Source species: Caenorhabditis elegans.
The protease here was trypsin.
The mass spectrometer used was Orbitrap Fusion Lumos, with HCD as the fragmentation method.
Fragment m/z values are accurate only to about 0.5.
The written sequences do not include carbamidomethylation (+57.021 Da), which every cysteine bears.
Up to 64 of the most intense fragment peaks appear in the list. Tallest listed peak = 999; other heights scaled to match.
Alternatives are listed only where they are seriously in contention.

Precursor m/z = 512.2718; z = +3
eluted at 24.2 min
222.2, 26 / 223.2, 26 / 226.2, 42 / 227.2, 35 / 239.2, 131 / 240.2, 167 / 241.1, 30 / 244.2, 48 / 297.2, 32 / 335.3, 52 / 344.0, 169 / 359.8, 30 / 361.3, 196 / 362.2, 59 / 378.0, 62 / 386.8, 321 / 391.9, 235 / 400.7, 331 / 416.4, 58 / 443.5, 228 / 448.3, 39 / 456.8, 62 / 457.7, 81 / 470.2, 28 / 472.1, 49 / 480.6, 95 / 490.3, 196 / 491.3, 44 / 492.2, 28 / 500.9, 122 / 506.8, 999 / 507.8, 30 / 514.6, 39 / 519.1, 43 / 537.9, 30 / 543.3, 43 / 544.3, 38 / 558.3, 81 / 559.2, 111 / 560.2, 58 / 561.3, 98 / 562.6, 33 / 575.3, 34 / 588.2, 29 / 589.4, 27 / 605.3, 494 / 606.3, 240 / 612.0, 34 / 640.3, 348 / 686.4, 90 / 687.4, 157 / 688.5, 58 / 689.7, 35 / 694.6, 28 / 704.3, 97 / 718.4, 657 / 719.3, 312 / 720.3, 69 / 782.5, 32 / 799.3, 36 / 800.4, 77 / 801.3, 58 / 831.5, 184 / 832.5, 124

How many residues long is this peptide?
Peptide length = 12 residues.

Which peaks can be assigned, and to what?
m/z 361.3: y2 +WR
m/z 490.3: y3 +E
m/z 605.3: y4 +D
m/z 718.4: y5 +I
m/z 831.5: y6 +I
m/z 416.4: y6++
m/z 480.6: y7++ +K
m/z 537.9: y8++ +D
m/z 239.2: b2-H2O
m/z 240.2: b2-NH3
m/z 297.2: b3-NH3
m/z 558.3: b5-H2O
m/z 559.2: b5-NH3
m/z 686.4: b6-H2O
m/z 687.4: b6-NH3
m/z 344.0: b6-H2O++
m/z 704.3: b6 or y11++
m/z 362.2: y2 iso1
m/z 491.3: y3 iso1
m/z 606.3: y4 iso1
m/z 688.5: b6-NH3 iso1
m/z 719.3: y5 iso1
m/z 832.5: y6 iso1

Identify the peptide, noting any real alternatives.
QKGFDKIIDEWR [near certain]

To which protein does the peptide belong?
Myosin-4 (unc-54, P02566), residues 1455 to 1466.

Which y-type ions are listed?
y2, y3, y4, y5, y6, y7 and y8.

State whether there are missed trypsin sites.
2 missed: after K2 and K6.